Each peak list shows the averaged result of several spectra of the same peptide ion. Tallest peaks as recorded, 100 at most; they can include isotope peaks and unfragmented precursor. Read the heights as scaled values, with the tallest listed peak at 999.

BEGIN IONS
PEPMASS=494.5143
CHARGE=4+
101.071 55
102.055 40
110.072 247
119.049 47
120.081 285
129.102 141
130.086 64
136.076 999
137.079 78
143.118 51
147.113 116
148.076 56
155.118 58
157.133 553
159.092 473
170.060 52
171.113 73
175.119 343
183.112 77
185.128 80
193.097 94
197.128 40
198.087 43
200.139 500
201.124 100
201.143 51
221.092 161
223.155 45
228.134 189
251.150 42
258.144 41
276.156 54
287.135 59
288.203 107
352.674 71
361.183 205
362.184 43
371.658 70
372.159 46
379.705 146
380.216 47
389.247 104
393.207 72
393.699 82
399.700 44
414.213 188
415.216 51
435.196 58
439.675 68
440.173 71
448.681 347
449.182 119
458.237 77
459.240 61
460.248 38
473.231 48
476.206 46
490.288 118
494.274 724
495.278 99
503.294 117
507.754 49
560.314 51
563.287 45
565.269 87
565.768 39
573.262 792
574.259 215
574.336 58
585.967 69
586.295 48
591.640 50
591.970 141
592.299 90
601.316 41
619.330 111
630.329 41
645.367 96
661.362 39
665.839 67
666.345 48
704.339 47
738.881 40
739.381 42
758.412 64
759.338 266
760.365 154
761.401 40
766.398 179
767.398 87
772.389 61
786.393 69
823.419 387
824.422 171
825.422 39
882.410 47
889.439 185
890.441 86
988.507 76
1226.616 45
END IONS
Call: AIQSVHITHVEDAANTLR
Conf.: 0.99
Theoretical neutral mass: 1974.0283 Da | Explained intensity: 22% | Bonds covered: 12 of 17 | Source protein: D-tagatose-1,6-bisphosphate aldolase subunit GatZ (gatZ, P0C8J8) | Protein's organism: Escherichia coli | Residues the ladder does not order: A1-I2, Q3-V5, H6-I7, E11-D12
Assignments: 175.119 is y1, 288.203 is y2, 389.247 is y3, 503.294 is y4, 574.336 is y5, 645.367 is y6, 889.439 is y8, 988.507 is y9, 563.287 is y10^2, 1226.616 is y11, 738.881 is y13^2, 185.128 is b2, 665.839 is b12^2, 823.419 is y15-NH3^2, 157.133 is a2, 287.135 is internal ANT, 101.071 is Q immonium, 102.055 is E immonium, 110.072 is H immonium, 666.345 is b12^2 13C, 739.381 is y13^2 13C, 890.441 is y8 13C

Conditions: The analysed material came from Escherichia coli. Fragmentation: HCD.